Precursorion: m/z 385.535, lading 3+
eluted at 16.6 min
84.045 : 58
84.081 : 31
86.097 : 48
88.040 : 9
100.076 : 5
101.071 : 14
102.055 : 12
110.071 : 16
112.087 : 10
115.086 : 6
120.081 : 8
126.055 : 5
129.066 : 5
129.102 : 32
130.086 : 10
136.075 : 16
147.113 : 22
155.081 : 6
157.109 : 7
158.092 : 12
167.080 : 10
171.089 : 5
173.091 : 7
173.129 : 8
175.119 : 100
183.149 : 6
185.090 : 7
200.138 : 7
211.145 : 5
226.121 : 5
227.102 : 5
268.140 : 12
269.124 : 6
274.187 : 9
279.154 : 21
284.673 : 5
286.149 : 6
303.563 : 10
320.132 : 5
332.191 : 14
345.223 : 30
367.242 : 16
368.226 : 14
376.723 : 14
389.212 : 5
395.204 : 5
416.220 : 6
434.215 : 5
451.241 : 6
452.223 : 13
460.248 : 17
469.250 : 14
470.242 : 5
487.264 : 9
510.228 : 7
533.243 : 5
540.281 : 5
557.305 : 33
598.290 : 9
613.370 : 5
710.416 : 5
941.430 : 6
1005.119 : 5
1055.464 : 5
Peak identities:
175.119 y1 +R
345.223 y3 +GL
460.248 y4 +D
557.305 y5 +P
279.154 y5(2+)
286.149 b2 +ER
598.290 b5 +PSQ
157.109 y1-H2O
158.092 y1-NH3
540.281 y5-NH3
268.140 b2-H2O
269.124 b2-NH3
452.223 b4-H2O
102.055 a1
469.250 internal RPSQ
84.045 Imm-E-H2O
86.097 Imm-L/I
88.040 Imm-D
101.071 Imm-Q
112.087 Imm-R-NH3
Assignment: ERPSQPDGLR
How sure: 99%
Could also be: n/a
PTMs: none | Calculated monoisotopic mass: 1153.5840 Da | Explained intensity: 53% | Bond coverage: 5 of 9 | Measured neutral mass: 1153.583 Da | Residues the ladder does not order: E1-R2, P3-Q5, G8-L9

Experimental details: Source species: Bos taurus. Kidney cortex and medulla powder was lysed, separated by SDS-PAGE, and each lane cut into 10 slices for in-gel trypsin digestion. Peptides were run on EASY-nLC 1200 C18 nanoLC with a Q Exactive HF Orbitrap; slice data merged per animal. Digestion: trypsin. Run on Q Exactive HF.